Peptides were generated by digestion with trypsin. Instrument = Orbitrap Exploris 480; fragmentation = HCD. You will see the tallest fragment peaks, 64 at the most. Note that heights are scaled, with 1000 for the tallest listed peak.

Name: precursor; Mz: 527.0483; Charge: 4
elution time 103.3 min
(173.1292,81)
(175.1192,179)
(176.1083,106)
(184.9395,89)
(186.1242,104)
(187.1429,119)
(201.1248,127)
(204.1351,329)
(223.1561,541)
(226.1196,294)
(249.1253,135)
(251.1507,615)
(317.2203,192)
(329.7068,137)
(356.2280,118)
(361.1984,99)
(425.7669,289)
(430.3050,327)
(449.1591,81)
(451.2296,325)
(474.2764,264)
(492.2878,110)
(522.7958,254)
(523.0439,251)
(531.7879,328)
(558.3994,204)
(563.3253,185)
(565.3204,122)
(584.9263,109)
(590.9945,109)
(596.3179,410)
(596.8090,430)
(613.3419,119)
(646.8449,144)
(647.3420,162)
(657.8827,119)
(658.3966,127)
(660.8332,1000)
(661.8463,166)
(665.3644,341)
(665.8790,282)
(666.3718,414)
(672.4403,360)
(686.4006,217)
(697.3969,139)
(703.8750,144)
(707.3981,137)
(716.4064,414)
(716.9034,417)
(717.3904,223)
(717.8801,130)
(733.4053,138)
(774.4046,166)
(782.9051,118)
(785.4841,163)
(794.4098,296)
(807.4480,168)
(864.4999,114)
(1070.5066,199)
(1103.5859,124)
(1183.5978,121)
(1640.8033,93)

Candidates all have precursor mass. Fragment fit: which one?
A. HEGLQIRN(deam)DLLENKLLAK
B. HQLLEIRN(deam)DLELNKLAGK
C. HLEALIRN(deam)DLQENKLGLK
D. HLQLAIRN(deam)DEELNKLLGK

HLQLAIRN(deam)DEELNKLLGK (D). How many b and y ions does each candidate match? 0 for A, 3 for B, 8 for C and 14 for D.

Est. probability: 95%
Identified fragments:
186.12 y2-18
204.14 y2
223.16 a2
251.15 b2
317.22 y3
329.71 b6-18^2
356.23 int LNK
361.20 b3-18
430.31 y4
474.28 b8^2
492.29 b4
522.80 precursor-17^4
523.04 precursor-17^4 isotope
531.79 b9^2
558.40 y5
563.33 b5
596.32 b10^2
658.40 b6-18
660.83 b11^2
672.44 y6
774.40 b13^2
807.45 y14^2